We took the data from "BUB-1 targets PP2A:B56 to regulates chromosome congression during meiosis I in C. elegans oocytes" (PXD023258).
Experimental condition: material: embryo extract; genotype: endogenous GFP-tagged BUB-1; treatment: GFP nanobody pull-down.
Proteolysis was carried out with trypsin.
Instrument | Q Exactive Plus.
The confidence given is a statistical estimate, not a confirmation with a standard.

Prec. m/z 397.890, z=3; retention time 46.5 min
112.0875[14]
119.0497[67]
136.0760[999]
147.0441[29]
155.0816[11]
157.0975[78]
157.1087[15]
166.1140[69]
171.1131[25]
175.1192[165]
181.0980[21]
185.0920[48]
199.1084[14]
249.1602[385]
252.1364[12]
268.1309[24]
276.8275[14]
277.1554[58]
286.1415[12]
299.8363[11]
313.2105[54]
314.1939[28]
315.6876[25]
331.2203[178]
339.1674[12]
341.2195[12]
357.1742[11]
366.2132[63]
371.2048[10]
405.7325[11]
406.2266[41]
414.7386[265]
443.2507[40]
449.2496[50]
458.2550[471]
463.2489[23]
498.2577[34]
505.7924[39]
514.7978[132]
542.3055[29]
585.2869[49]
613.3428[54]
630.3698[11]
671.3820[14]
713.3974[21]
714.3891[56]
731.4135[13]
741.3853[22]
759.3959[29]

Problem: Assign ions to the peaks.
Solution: [(112.0875, "Imm-R-NH3"), (136.0760, "Imm-Y"), (157.0975, "internal-SP-CO"), (157.1087, "y1-H2O"), (166.1140, "y2^2"), (171.1131, "internal-PT-CO"), (175.1192, "y1"), (181.0980, "internal-PT-H2O"), (185.0920, "internal-SP"), (199.1084, "internal-PT"), (249.1602, "a2"), (268.1309, "internal-SPT-H2O"), (276.8275, "y7^3"), (277.1554, "b2"), (286.1415, "internal-SPT"), (313.2105, "y2-H2O"), (314.1939, "y2-NH3"), (315.6876, "y5^2"), (331.2203, "y2"), (366.2132, "y6^2"), (405.7325, "y7-H2O^2"), (406.2266, "y7-NH3^2"), (414.7386, "y7^2"), (449.2496, "y8-H2O^2"), (458.2550, "y8^2"), (498.2577, "internal-PTALD"), (505.7924, "y9-H2O^2"), (514.7978, "y9^2"), (542.3055, "y4-NH3"), (613.3428, "y5-NH3"), (630.3698, "y5"), (714.3891, "y6-NH3"), (731.4135, "y6")]

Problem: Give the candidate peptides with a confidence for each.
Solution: YLSPTALDRR (0.99)